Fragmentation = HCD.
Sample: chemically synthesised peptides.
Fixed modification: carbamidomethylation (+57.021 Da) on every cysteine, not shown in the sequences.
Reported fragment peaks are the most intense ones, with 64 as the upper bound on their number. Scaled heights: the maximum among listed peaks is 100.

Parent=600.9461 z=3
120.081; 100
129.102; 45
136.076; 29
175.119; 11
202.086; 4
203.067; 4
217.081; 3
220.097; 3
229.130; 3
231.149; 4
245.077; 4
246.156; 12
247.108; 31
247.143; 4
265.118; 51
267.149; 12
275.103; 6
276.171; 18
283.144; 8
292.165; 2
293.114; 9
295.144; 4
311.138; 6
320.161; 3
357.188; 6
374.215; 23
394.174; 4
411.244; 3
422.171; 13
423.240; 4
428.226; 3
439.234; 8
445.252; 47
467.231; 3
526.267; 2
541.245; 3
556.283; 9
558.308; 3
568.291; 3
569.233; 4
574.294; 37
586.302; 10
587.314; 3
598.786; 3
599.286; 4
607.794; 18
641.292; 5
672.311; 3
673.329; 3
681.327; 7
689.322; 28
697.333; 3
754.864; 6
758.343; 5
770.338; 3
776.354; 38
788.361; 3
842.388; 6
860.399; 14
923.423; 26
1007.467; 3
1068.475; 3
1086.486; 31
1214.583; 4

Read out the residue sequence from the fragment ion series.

The precursor sits at m/z 600.9461 with charge 3+, so the neutral mass is 1799.816 Da.

The y series is read from the C-terminus and starts from water plus a proton (19.018):
y1 175.119: +156.101 = R
y2 246.156: +71.037 = A
y3 374.215: +128.059 = Q
y4 445.252: +71.037 = A
y5 574.294: +129.042 = E
y6 689.322: +115.028 = D
y7 776.354: +87.032 = S
y8 923.423: +147.069 = F
y9 1086.486: +163.063 = Y
y10 1214.583: +128.097 = K
Spacing between the final y ion and MH+: 586.24 = an unread stretch

Together the steps give <586.24>KYFSDEAQAR, with each open stretch written as its mass.

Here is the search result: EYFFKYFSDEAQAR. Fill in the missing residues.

586.24 = EYFF (calculated 586.243)
The peptide's calculated mass is 1799.816 Da.

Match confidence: 99%
Ion assignments: Imm-F (120.08); Imm-Y (136.08); y1 (175.12); int(SD) (203.07); int(DE-CO) (217.08); y2-NH3 (229.13); int(DE) (245.08); y2 (246.16); a2 (265.12); int(FF-CO) (267.15); b2-H2O (275.10); int(FK) (276.17); int(YF-CO) (283.14); int(KY) (292.17); b2 (293.11); int(FF) (295.14); int(YF) (311.14); y3-NH3 (357.19); y3 (374.22); b3-H2O (422.17); int(FFK) (423.24); y4-NH3 (428.23); int(FKY) (439.23); y4 (445.25); int(KYFS) (526.27); y5-H2O (556.28); y5 (574.29); int(YFFK) (586.30); y10-H2O^2 (598.79); y10-NH3^2 (599.29); y10^2 (607.79); y11^2 (681.33); y6 (689.32); b5-H2O (697.33); y12^2 (754.86); y7-H2O (758.34); y7 (776.35); b6-H2O (860.40); y8 (923.42); b7-H2O (1007.47); y9-H2O (1068.48); y9 (1086.49); y10 (1214.58)